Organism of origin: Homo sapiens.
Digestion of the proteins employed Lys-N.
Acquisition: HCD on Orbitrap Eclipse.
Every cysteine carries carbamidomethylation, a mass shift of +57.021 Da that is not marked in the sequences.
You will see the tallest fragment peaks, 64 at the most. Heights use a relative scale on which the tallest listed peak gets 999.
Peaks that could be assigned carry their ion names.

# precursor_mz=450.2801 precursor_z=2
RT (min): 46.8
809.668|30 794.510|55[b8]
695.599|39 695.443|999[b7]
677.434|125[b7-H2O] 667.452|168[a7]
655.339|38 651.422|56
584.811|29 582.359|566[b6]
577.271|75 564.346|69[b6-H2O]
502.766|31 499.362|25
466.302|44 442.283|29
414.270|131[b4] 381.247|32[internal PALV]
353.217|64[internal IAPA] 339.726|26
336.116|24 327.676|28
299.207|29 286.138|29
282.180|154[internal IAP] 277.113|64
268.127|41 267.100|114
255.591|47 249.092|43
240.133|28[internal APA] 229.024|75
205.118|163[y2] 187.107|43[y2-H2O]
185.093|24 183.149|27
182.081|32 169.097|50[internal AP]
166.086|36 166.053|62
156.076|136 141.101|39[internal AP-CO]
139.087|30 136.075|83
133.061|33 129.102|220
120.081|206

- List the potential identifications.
  KTIAPALVS
Confidence: confident, 99%